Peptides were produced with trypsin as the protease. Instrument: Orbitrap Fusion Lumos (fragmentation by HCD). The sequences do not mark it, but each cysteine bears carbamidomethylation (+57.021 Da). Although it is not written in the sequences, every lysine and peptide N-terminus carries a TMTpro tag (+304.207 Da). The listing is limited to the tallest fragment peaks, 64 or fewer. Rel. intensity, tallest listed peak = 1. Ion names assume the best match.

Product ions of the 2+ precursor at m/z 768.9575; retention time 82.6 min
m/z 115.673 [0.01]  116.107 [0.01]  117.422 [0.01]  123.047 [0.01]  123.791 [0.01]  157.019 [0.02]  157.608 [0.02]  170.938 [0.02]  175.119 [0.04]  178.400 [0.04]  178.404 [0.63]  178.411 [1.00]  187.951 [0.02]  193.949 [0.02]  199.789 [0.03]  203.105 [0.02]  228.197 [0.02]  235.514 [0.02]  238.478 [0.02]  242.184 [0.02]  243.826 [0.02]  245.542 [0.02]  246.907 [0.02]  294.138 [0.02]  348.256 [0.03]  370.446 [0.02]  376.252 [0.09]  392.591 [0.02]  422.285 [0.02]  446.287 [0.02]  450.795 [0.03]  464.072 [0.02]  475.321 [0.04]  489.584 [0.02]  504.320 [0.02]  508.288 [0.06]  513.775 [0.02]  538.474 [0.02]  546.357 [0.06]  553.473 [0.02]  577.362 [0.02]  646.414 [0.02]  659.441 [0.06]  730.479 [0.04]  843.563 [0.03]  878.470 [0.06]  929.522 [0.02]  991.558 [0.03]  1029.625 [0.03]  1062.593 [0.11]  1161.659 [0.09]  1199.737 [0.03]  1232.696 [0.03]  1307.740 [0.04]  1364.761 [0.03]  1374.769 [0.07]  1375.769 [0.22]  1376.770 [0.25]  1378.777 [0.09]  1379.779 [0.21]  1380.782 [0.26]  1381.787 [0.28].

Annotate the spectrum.
175.12: y1+ +R | 508.29: y4+ +LGY | 878.47: y8+ | 991.56: y9+ +L | 1062.59: y10+ +A | 1161.66: y11+ +V | 376.25: b1+ +A | 475.32: b2+ +V | 546.36: b3+ +A | 659.44: b4+ +L | 730.48: b5+ +A | 843.56: b6+ +L | 1029.63: b8+ +GE | 1199.74: b10+ +LG | 348.26: a1+

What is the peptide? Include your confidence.
* AVALALGELGYR [0.99]

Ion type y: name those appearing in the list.
y1, y4, y8, y9, y10 and y11.

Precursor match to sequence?
The theoretical value, m/z 768.9571, yields a relative error of +0.5 ppm.